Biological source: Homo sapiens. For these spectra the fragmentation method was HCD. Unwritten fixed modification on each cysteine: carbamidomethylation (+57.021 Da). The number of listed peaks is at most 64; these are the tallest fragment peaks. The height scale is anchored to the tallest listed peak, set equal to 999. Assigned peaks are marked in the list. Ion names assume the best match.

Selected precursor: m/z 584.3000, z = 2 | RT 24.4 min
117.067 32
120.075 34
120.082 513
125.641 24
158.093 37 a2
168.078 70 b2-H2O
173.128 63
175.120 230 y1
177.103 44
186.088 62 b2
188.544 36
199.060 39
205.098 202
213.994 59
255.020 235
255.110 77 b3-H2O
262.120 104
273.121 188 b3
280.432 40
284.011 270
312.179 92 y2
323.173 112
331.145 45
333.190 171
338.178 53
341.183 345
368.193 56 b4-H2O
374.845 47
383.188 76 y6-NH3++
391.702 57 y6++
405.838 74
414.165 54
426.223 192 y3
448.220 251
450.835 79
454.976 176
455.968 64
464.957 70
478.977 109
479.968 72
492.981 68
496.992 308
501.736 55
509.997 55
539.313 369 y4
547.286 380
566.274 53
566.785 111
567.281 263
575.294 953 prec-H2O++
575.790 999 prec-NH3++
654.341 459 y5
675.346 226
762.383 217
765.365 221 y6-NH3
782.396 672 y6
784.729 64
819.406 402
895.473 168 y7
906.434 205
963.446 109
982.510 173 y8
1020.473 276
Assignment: QGSIQDINHR
Confidence: 0.99
Alternatives: none
Modified residues: none; Chemical formula: C47H78N18O17; Calculated mass: 1166.5792 Da; Mass error: +5.3 ppm; Matched intensity: 45%; Protein match: Interleukin-36 alpha (IL36A, Q9UHA7); Protein positions: 12-21